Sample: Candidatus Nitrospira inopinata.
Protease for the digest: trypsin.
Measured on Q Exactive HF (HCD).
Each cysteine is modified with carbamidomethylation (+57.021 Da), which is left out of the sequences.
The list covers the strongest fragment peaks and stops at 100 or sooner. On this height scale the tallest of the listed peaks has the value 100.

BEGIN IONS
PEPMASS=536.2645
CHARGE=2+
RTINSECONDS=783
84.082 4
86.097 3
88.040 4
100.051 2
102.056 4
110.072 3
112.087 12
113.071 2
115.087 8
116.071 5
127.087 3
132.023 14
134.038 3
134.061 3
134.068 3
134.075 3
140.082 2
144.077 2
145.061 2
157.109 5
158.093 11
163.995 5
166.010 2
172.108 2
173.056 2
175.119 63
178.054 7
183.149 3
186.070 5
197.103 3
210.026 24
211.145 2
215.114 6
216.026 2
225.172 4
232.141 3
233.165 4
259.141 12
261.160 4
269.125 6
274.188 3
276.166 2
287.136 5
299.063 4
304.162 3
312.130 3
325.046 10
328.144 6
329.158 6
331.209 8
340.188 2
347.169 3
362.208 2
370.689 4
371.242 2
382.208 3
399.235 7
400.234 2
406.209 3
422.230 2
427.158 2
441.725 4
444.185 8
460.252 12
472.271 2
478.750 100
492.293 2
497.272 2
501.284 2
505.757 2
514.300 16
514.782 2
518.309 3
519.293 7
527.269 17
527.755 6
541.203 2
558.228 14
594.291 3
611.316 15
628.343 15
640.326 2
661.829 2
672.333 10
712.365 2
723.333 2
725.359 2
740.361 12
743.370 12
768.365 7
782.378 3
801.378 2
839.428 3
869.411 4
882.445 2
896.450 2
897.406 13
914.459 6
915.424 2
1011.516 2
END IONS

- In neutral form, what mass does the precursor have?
  M = (m/z − 1.00728) × 2 = 1070.514 Da.

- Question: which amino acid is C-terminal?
  Arginine [R].

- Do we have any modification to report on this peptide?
  None.

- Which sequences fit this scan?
  DGRDNPLER
Estimated confidence: 99%
Not ruled out: none found

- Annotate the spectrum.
  imm L/I = 86.097 | a1 = 88.040 | imm E = 102.056 | imm R-NH3 = 112.087 | a2 = 145.061 | y1-H2O = 157.109 | y1-NH3 = 158.093 | b2 = 173.056 | y1 = 175.119 | internal PL-CO = 183.149 | internal PL = 211.145 | y2-NH3 = 287.136 | y2 = 304.162 | b3-NH3 = 312.130 | b6 2+ = 328.144 | b3 = 329.158 | internal PLE = 340.188 | y3-H2O = 399.235 | b4-NH3 = 427.158 | y7-NH3 2+ = 441.725 | b4 = 444.185 | y8 2+ = 478.750 | y4-NH3 = 497.272 | y4 = 514.300 | prec-NH3 2+ = 527.755 | b5-NH3 = 541.203 | b5 = 558.228 | y5-NH3 = 611.316 | y5 = 628.343 | y6-H2O = 725.359 | y6 = 743.370 | b7 = 768.365 | a8 = 869.411 | y7-NH3 = 882.445 | b8 = 897.406
Likely also present: RLEPDEVGR, 2+, precursor 535.79. Ions: y2 = 232.141 | y3 = 331.209 | y4 = 460.252 | y6 = 672.333 | b6 = 740.361 | y7 = 801.378 | b7 = 839.428 | b8 = 896.450 | y8 = 914.459